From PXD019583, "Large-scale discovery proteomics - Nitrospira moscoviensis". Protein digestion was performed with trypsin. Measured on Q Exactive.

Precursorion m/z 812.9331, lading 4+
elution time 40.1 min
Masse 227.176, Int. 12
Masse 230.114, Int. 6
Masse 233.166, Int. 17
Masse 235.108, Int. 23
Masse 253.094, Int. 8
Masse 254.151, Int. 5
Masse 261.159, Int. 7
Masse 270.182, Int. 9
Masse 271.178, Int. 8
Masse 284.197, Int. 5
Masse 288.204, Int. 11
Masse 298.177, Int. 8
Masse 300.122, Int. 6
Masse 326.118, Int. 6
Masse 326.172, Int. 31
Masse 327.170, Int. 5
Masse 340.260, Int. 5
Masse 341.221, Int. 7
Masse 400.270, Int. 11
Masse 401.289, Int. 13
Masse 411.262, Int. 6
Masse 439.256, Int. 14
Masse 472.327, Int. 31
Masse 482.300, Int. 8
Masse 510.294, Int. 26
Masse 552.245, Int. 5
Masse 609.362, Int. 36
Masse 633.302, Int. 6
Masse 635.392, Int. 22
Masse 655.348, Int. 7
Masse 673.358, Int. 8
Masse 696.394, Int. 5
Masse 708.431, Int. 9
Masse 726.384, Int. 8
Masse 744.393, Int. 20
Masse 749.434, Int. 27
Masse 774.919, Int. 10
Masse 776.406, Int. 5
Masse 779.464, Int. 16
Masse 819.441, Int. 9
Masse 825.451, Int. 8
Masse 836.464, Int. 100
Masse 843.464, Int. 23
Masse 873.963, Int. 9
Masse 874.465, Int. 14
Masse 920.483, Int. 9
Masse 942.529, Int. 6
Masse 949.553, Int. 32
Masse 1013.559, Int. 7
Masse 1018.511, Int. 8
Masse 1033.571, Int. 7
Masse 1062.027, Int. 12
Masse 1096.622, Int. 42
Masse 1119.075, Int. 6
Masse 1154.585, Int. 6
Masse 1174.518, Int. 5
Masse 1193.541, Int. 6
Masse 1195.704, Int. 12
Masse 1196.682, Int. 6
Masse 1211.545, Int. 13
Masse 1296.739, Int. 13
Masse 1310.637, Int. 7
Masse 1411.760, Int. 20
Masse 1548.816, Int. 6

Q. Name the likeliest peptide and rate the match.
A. FSPDLLAVVALSSSDPTHDTVFISNYALLR 90%

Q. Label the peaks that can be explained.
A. 288.204 = y2, 401.289 = y3, 472.327 = y4, 635.392 = y5, 749.434 = y6, 836.464 = y7, 949.553 = y8, 1096.622 = y9, 1195.704 = y10, 1296.739 = y11, 1411.760 = y12, 1548.816 = y13, 774.919 = y13++, 825.451 = y14++, 873.963 = y15++, 1018.511 = y18++, 1062.027 = y19++, 235.108 = b2, 673.358 = b6, 744.393 = b7, 843.464 = b8, 942.529 = b9, 1013.559 = b10, 271.178 = y2-NH3, 819.441 = y7-NH3, 655.348 = b6-H2O, 726.384 = b7-H2O, 227.176 = internal LL, 233.166 = internal FI-CO, 253.094 = internal HD, 261.159 = internal FI, 270.182 = internal AVV, 284.197 = internal LAV, 300.122 = internal SPD, 326.172 = internal PDL, 341.221 = internal AVVA, 439.256 = internal PDLL, 510.294 = internal PDLLA, 552.245 = internal PTHDT, 609.362 = internal PDLLAV, 874.465 = y15++ isotope

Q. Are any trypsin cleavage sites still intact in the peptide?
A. No missed cleavages.